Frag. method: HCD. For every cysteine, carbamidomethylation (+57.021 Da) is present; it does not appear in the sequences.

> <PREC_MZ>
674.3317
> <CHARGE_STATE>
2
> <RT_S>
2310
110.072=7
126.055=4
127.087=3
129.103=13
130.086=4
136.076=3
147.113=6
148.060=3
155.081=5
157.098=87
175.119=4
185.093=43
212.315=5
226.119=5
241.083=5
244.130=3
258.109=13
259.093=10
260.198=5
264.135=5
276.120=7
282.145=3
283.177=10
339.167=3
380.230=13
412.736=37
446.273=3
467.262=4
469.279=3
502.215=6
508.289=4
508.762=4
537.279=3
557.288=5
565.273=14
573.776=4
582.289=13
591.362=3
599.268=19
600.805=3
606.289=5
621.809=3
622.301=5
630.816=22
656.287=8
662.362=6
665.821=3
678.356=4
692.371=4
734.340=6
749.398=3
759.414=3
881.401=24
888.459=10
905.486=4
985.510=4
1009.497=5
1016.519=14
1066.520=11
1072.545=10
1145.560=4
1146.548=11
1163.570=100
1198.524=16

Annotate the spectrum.
148.060 is y1 +E, 276.120 is y2 +Q, 502.215 is y4 +PQ(deam), 599.268 is y5 +P, 656.287 is y6 +G, 881.401 is y8 +PQ, 1009.497 is y9 +K, 1066.520 is y10 +G, 1163.570 is y11 +P, 582.289 is y11++, 630.816 is y12++ +P, 185.093 is b2 +SP, 282.145 is b3 +P, 339.167 is b4 +G, 467.262 is b5 +K, 692.371 is b7 +PQ, 749.398 is b8 +G, 1072.545 is b11 +PPQ(deam), 600.805 is b12++ +Q, 258.109 is y2-H2O, 259.093 is y2-NH3, 1145.560 is y11-H2O, 1146.548 is y11-NH3, 573.776 is y11-NH3++, 621.809 is y12-H2O++, 622.301 is y12-NH3++, 264.135 is b3-H2O, 157.098 is a2, 665.821 is prec-NH3++, 127.087 is PG-CO internal, 155.081 is PG internal, 226.119 is PQ internal, 283.177 is PGK internal, 380.230 is PPGK internal, 508.289 is PGKPQ internal, 606.289 is PQGPPQ(deam) internal

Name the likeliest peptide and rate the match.
1. SPPGKPQGPPQ(deam)QE (99%)

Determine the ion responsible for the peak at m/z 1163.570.
m/z 1163.570 is y11: the last 11 residues (PGKPQGPPQQE), charge 1+.

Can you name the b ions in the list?
b2, b3, b4, b5, b7, b8, b11 and b12.

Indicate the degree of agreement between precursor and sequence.
The error is +1.6 ppm relative to the theoretical m/z of 674.3306.